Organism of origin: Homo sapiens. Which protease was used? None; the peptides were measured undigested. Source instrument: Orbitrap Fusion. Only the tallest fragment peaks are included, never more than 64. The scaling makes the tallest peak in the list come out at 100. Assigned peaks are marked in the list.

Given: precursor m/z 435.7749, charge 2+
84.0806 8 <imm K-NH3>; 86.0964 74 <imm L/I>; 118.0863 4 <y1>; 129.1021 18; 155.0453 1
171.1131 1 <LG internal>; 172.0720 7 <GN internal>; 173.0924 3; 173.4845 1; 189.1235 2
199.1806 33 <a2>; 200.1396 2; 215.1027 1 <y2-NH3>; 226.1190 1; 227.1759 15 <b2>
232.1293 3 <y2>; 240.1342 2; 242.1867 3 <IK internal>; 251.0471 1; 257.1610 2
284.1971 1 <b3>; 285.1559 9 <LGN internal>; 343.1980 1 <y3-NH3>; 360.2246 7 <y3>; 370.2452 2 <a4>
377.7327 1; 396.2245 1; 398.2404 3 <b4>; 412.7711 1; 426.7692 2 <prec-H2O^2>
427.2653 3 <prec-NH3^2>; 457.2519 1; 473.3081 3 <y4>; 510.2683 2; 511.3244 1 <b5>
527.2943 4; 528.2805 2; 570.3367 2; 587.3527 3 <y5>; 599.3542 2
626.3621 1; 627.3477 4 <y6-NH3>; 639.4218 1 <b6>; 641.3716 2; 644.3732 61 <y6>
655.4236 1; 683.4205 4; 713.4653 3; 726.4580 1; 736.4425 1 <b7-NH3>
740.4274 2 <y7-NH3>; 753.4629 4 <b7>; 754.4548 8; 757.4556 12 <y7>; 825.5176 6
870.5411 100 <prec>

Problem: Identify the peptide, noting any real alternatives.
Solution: LLGNIKNV
Chance of being right: 0.99
Alternatives: nothing close

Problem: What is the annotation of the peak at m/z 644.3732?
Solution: The ion at m/z 644.3732 is y6, corresponding to the last 6 residues (GNIKNV), charge 1+.

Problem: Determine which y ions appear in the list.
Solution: y1, y2, y3, y4, y5, y6 and y7.

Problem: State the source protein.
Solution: Peptidyl-prolyl cis-trans isomerase FKBP3 (FKBP3, Q00688), residues 43 to 50.